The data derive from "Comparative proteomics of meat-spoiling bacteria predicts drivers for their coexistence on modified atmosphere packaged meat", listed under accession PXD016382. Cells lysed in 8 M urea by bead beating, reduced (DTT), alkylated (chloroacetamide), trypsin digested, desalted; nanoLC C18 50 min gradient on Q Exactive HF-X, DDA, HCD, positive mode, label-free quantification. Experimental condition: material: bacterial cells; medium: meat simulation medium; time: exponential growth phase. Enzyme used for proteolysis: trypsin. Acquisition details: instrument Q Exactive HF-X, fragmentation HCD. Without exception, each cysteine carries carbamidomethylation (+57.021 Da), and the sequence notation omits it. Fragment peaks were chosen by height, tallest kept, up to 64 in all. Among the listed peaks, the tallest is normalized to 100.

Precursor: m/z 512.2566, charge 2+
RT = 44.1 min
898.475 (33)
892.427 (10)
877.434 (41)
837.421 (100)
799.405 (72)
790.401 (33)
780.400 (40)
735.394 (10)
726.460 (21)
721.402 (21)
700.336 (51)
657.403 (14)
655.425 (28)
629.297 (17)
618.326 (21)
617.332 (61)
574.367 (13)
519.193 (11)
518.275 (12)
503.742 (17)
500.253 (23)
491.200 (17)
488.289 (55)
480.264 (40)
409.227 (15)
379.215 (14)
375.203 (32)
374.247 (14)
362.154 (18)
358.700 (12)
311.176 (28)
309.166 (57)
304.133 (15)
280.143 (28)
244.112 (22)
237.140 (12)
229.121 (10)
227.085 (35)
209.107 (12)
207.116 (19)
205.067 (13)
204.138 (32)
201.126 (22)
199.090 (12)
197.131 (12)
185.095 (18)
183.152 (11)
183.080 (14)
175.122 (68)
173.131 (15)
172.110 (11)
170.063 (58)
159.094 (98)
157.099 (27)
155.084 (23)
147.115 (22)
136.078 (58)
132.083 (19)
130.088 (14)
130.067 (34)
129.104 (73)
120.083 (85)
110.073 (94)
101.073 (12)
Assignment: WGYELAER
Chance of being right: 99%
Chemical formula: C47H66N12O14; Error: +16.1 ppm; Matched intensity: 28%; Cleavages seen: 6 of 7; Source protein: Isocitrate dehydrogenase [NADP] (icd, A0A1D2KYG9); Location: 234-241; Species: Brochothrix thermosphacta; Precursor neutral mass: 1022.499 Da; Order taken from the database: A6-E7
What each peak is: {"y1": 175.12, "y3": 375.20, "y4": 488.29, "y5": 617.33, "y6": 780.40, "y7": 837.42, "b2": 244.11, "precursor-NH3++": 503.74, "imm Y": 136.08, "imm W": 159.09}